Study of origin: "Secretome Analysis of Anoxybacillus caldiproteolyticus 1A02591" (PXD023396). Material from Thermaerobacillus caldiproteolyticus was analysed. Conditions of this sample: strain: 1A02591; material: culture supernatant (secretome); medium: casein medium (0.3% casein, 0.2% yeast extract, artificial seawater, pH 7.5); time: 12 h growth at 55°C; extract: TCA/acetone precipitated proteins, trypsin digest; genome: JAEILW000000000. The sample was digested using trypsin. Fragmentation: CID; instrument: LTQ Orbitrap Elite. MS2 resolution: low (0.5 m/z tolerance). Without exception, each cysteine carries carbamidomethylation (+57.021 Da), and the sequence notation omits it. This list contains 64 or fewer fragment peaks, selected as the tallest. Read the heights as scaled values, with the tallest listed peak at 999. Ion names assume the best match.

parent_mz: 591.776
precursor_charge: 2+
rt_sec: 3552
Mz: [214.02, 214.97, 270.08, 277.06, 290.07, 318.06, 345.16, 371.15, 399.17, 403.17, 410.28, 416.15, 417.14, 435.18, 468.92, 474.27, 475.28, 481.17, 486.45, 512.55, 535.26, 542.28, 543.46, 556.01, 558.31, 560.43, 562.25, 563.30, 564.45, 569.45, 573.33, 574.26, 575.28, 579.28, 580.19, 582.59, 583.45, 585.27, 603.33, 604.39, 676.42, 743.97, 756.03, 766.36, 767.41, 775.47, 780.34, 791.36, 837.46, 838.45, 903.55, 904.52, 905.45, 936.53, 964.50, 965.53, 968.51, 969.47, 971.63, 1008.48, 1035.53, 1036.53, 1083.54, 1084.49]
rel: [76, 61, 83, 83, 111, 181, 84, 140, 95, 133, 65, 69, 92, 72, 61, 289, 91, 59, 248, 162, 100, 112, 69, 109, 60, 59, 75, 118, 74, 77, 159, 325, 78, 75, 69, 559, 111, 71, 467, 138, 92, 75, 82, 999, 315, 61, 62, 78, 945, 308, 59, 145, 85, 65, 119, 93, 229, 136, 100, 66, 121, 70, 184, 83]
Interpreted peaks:
290.07 → y2
403.17 → y3
474.27 → y4
603.33 → y5
766.36 → y6
837.46 → y7
968.51 → y8
1083.54 → y9
542.28 → y9++
417.14 → b4
780.34 → b7
1008.48 → b9
585.27 → y5-H2O
410.28 → y7-H2O++
399.17 → b4-H2O
562.25 → b5-H2O
563.30 → b5-NH3
318.06 → a3
582.59 → p-H2O++
475.28 → y4 iso1
604.39 → y5 iso1
767.41 → y6 iso1
838.45 → y7 iso1
969.47 → y8 iso1
1084.49 → y9 iso1
Best candidate: VN(+0.98)MAYEAIDR - probable, 85%
Calculated monoisotopic mass: 1181.5387 Da
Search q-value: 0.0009
Protein's organism: Thermaerobacillus caldiproteolyticus
Neutral mass: 1181.537 Da
Order taken from the database: none